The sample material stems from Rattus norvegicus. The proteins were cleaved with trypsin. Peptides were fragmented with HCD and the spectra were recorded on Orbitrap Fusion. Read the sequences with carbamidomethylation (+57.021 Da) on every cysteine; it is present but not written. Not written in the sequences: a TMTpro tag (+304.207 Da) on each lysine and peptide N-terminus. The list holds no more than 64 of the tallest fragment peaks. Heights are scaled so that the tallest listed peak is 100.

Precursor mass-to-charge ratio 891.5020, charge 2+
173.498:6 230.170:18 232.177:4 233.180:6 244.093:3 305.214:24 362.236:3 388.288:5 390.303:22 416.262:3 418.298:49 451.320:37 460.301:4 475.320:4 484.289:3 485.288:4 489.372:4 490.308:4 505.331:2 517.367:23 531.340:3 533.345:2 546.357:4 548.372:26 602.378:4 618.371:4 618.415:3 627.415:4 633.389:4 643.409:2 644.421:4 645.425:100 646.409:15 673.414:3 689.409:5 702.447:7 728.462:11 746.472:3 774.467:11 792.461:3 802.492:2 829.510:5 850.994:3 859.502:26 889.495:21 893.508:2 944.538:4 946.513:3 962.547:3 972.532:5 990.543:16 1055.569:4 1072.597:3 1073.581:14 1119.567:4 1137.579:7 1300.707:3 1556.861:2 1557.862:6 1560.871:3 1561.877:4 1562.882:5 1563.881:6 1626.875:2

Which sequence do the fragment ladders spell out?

Precursor (2+) at m/z 891.5020: neutral mass 1780.989 Da.

y series from the C-terminal end, starting value H2O + H+ (19.018):
y1 451.320: +432.302 = K(+304.21)
y2 548.372: +97.052 = P
y3 645.425: +97.053 = P
y4 792.461: +147.036 = M(+15.99)
y5 893.508: +101.047 = T
From the last y ion to the intact peptide (MH+): 888.49 = unidentified residues

b ladder, read from the N-terminal end, beginning with a proton (1.007):
b1 418.298: +417.291 = L/I with the terminal +304.21
b2 517.367: +99.069 = V
b3 646.409: +129.042 = E
b4 774.467: +128.058 = Q
b5 889.495: +115.028 = D
b6 990.543: +101.048 = T
b7 1137.579: +147.036 = M(+15.99)
Remaining mass between the last b ion and MH+ - H2O: 626.41 = unidentified residues

The peptide IVEQDTM(ox)PPK is the match, with a theoretical mass of 1780.989 Da. These steps cannot tell L from I.

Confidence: near certain
Ions assigned: internal QD = 244.093 | intact tag = 305.214 | a1 = 390.303 | b1 = 418.298 | y1 = 451.320 | a2 = 489.372 | b2 = 517.367 | y2-NH3 = 531.340 | y2 = 548.372 | a3 = 618.415 | y3-H2O = 627.415 | y3 = 645.425 | b3 = 646.409 | y4-CH4SO = 728.462 | a4 = 746.472 | b4 = 774.467 | y4 = 792.461 | y5-CH4SO = 829.510 | prec-CH4SO^2 = 859.502 | b5 = 889.495 | y5 = 893.508 | y6-CH4SO = 944.538 | a6 = 962.547 | b6-H2O = 972.532 | b6 = 990.543 | y7-CH4SO = 1072.597 | b7-CH4SO = 1073.581 | b7-H2O = 1119.567 | b7 = 1137.579 | y9-CH4SO = 1300.707